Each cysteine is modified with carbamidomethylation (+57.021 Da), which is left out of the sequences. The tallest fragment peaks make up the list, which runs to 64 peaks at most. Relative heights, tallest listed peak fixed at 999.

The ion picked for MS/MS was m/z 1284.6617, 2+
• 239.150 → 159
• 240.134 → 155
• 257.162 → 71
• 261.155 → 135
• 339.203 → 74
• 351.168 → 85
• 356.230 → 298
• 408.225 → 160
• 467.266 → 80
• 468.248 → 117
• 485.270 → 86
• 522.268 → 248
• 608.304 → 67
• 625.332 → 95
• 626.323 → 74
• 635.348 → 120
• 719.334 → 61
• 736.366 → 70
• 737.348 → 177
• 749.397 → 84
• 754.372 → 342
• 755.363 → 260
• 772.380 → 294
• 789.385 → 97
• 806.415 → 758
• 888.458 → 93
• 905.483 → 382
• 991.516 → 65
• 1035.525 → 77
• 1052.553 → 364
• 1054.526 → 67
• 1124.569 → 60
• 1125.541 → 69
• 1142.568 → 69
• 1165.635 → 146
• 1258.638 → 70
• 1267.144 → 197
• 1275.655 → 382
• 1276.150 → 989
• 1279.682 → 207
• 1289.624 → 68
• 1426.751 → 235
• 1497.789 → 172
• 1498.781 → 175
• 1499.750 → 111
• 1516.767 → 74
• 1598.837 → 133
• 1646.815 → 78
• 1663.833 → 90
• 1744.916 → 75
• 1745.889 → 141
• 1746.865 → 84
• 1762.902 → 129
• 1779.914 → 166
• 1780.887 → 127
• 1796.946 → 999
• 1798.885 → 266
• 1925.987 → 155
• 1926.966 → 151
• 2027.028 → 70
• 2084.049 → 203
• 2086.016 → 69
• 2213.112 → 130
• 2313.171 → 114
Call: QKVEGTEPTTAFNLFVGNLNFNK
Chance of being right: 99%
Formula: C116H178N30O36; Error: +2.7 ppm; Explained intensity: 84%; From protein: Nucleolin (NCL, P19338); Residues: 296-318; Residues whose order the peaks leave open: Q1-K2, P8-T9, N22-K23
Annotated peaks:
• 239.150 → 159 b2-H2O
• 240.134 → 155 b2-NH3
• 257.162 → 71 b2
• 261.155 → 135 y2
• 339.203 → 74 b3-NH3
• 351.168 → 85 ?
• 356.230 → 298 b3
• 408.225 → 160 y3
• 467.266 → 80 b4-H2O
• 468.248 → 117 b4-NH3
• 485.270 → 86 b4
• 522.268 → 248 y4
• 608.304 → 67 ?
• 625.332 → 95 b6-H2O
• 626.323 → 74 b6-NH3
• 635.348 → 120 y5
• 719.334 → 61 ?
• 736.366 → 70 ?
• 737.348 → 177 ?
• 749.397 → 84 y6
• 754.372 → 342 b7-H2O
• 755.363 → 260 b7-NH3
• 772.380 → 294 b7
• 789.385 → 97 y7-NH3
• 806.415 → 758 y7
• 888.458 → 93 y8-NH3
• 905.483 → 382 y8
• 991.516 → 65 ?
• 1035.525 → 77 y9-NH3
• 1052.553 → 364 y9
• 1054.526 → 67 ?
• 1124.569 → 60 b11-H2O
• 1125.541 → 69 b11-NH3
• 1142.568 → 69 b11
• 1165.635 → 146 y10
• 1258.638 → 70 ?
• 1267.144 → 197 ?
• 1275.655 → 382 parent-H2O 2+
• 1276.150 → 989 parent-NH3 2+
• 1279.682 → 207 y11
• 1289.624 → 68 ?
• 1426.751 → 235 y12
• 1497.789 → 172 y13
• 1498.781 → 175 y13 M+1
• 1499.750 → 111 b14-NH3
• 1516.767 → 74 b14
• 1598.837 → 133 y14
• 1646.815 → 78 b15-NH3
• 1663.833 → 90 b15
• 1744.916 → 75 ?
• 1745.889 → 141 b16-NH3
• 1746.865 → 84 ?
• 1762.902 → 129 b16
• 1779.914 → 166 y16-NH3
• 1780.887 → 127 ?
• 1796.946 → 999 y16
• 1798.885 → 266 ?
• 1925.987 → 155 y17
• 1926.966 → 151 ?
• 2027.028 → 70 y18
• 2084.049 → 203 y19
• 2086.016 → 69 ?
• 2213.112 → 130 y20
• 2313.171 → 114 ?

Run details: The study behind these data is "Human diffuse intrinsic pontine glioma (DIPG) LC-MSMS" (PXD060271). The specimen is from Homo sapiens. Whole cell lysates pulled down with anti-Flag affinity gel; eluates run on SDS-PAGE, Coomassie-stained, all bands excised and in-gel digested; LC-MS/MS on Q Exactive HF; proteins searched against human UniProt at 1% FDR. Experimental condition: material: cells; extract: anti-Flag immunoprecipitation. The digest was prepared with trypsin. Fragmentation: HCD; instrument: Q Exactive HF.